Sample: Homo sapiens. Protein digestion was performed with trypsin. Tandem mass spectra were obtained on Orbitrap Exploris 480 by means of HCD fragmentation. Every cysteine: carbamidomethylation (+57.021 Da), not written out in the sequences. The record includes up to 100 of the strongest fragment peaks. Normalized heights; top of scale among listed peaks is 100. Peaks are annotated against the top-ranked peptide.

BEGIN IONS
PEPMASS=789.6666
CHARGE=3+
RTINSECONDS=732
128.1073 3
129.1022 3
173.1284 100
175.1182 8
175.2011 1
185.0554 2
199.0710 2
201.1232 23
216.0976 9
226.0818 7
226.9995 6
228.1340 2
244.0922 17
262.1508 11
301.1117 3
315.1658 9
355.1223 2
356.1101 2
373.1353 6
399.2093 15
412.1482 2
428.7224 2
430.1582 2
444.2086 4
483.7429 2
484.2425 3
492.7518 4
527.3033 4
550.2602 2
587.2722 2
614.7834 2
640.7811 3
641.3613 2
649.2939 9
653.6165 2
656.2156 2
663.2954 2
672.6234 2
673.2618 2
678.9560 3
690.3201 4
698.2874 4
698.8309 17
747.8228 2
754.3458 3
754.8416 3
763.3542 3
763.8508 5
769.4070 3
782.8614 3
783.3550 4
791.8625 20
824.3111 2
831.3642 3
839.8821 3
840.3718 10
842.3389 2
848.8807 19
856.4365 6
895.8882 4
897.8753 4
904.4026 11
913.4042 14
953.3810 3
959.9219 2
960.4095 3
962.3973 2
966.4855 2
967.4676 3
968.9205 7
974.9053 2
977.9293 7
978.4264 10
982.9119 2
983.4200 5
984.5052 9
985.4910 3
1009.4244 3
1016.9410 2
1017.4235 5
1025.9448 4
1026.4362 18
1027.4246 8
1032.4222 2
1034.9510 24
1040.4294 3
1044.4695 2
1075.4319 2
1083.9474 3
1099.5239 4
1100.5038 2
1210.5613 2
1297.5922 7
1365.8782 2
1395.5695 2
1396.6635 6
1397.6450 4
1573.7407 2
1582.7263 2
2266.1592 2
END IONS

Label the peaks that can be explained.
- y(1), 175.1182
- y(2), 262.1508
- y(3), 399.2093
- y(4), 527.3033
- y(6), 769.4070
- y(7), 856.4365
- y(7)++, 428.7224
- y(8), 984.5052
- y(8)++, 492.7518
- y(9), 1099.5239
- y(9)++, 550.2602
- y(10)++, 614.7834
- y(11), 1395.5695
- y(11)++, 698.2874
- y(12)++, 747.8228
- y(15)++, 897.8753
- y(16)++, 962.3973
- y(18)++, 1083.9474
- b(2), 201.1232
- b(3), 315.1658
- b(4), 444.2086
- y(8)-H2O, 966.4855
- y(8)-NH3, 967.4676
- y(8)-H2O++, 483.7429
- y(8)-NH3++, 484.2425
- y(10)-H2O, 1210.5613
- y(11)-H3PO4, 1297.5922
- y(11)-H3PO4++, 649.2939
- y(12)-H3PO4, 1396.6635
- y(12)-H3PO4++, 698.8309
- y(13)-H3PO4++, 763.3542
- y(14)-H3PO4, 1582.7263
- y(14)-H3PO4++, 791.8625
- y(15)-H3PO4++, 848.8807
- y(16)-H3PO4++, 913.4042
- y(16)-H2O++, 953.3810
- y(17)-H3PO4++, 977.9293
- y(18)-H3PO4++, 1034.9510
- y(18)-NH3++, 1075.4319
- a(2), 173.1284
- int. QS, 216.0976
- int. NE-H2O, 226.0818
- int. IN, 228.1340
- int. NE, 244.0922
- int. ENG, 301.1117
- int. NEE-H2O, 355.1223
- int. NEE, 373.1353
- int. EENG, 430.1582
- y(13)-H3PO4++ 13C, 763.8508
- y(17)-H3PO4++ 13C, 978.4264

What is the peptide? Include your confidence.
SINEENGEVS(ph)EDQSQNKHSR, 99%

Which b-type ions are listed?
b2, b3 and b4.

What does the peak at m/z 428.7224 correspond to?
m/z: 428.7224 | Ion: y(7)++ | Description: the last 7 residues (SQNKHSR), charge 2+